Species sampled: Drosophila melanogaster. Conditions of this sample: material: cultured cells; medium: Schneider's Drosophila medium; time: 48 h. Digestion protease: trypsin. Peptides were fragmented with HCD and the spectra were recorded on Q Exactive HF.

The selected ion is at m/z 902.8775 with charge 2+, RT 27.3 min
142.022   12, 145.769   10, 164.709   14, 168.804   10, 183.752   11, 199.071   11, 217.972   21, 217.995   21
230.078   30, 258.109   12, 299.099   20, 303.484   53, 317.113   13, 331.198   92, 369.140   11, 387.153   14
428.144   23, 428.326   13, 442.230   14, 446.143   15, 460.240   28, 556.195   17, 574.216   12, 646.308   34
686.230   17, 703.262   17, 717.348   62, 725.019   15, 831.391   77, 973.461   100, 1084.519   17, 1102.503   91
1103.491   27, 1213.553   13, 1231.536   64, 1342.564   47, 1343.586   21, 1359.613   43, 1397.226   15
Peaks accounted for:
- 331.198: y3
- 460.240: y4
- 646.308: y6
- 717.348: y7
- 831.391: y8
- 973.461: y10
- 1102.503: y11
- 1231.536: y12
- 1359.613: y13
- 230.078: b2
- 317.113: b3
- 446.143: b4
- 574.216: b5
- 703.262: b6
- 442.230: y4-18
- 1213.553: y12-18
- 1342.564: y13-17
- 299.099: b3-18
- 428.144: b4-18
- 556.195: b5-18
- 686.230: b6-17
- 258.109: int. EQ
- 369.140: int. EQE-18
- 387.153: int. EQE
Call: DNSEQEEAANAGEEPSK (prob. 0.99)
Mods: none
Calculated monoisotopic mass: 1803.7395 Da
Mass error: +0.5 ppm
Intensity explained: 76%
Bonds covered: 11 of 16
Source protein: Hypoxia up-regulated protein 1 (Grp170, O46067)
Position in protein: 579-595
Measured neutral mass: 1803.740 Da
Order taken from the database: D1-N2, G12-E13, P15-K17